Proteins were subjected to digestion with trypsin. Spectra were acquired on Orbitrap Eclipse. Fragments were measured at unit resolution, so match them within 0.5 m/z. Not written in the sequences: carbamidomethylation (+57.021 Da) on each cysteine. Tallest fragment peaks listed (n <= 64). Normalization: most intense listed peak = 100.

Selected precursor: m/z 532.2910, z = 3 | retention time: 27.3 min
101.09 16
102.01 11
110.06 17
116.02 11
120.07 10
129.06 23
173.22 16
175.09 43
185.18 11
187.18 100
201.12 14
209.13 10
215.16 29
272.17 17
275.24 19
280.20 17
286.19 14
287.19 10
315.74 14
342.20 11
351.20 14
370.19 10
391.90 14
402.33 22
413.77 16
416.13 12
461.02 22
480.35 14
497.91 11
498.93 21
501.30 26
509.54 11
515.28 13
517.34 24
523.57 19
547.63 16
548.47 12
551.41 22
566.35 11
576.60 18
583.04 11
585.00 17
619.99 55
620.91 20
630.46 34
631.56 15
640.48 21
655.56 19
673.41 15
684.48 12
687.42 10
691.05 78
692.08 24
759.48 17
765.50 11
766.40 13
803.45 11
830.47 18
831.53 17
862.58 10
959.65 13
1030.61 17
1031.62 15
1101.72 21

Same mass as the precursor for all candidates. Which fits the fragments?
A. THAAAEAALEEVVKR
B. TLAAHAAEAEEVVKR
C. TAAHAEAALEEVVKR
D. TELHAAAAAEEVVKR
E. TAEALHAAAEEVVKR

The answer is TLAAHAAEAEEVVKR, option B.

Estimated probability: 0.99
Ions assigned:
- immonium H, 110.06
- y1, 175.09
- a2, 187.18
- b2, 215.16
- b3, 286.19
- y5++, 315.74
- y3, 402.33
- y8++, 480.35
- y4, 501.30
- y10++, 551.41
- y11++, 619.99
- y5, 630.46
- y5 iso1, 631.56
- y12++, 655.56
- y13++, 691.05
- y6, 759.48
- b8, 765.50
- y7, 830.47
- y8, 959.65
- y9, 1030.61
- y10, 1101.72